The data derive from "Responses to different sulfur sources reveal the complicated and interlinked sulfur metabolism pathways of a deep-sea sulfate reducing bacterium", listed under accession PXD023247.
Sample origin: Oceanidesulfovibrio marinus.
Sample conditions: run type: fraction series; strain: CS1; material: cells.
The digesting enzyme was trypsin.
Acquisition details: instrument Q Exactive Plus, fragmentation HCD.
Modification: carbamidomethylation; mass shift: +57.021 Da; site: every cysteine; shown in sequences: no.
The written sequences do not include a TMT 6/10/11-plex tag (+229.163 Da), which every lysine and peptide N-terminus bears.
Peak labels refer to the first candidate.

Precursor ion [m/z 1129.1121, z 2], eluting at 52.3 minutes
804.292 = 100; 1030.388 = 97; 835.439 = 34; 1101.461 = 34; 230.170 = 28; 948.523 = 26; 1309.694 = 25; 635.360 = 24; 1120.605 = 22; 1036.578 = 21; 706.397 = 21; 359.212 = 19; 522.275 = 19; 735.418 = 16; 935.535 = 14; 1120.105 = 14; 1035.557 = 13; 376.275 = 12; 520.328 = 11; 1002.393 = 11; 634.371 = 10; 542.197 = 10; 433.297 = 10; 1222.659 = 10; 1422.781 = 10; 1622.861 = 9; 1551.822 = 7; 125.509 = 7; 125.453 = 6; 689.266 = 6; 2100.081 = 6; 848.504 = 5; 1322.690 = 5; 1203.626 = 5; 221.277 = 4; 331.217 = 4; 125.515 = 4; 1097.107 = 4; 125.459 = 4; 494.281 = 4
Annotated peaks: 230.170: intact tag, 331.217: a1, 359.212: b1, 376.275: y1, 433.297: y2, 494.281: a2, 520.328: y3, 522.275: b2, 634.371: y4, 635.360: b3, 706.397: b4, 735.418: y5, 835.439: b5, 848.504: y6, 935.535: y7, 948.523: b6, 1035.557: b7, 1036.578: y8, 1120.105: parent-H2O++, 1120.605: parent-NH3++, 1203.626: b8-H2O, 1222.659: y9, 1309.694: y10, 1322.690: b9, 1422.781: y11, 1551.822: y12, 1622.861: y13
First choice: EYLAEISWTSLTNSGK
Probability: 99%
Also possible: none in contention
Elemental formula: C96[13C]8H163N21[15N]2O32 | Monoisotopic mass: 2256.2044 Da | Precursor mass error: +2.3 ppm | Intensity explained: 58% | Bonds covered: 15 of 15 | Protein: DUF4198 domain-containing protein (DQK91_18590, A0A6P1ZCS2) | Taxon: Oceanidesulfovibrio marinus | Precursor neutral mass: 2256.210 Da | Order not fixed by the main ion series: none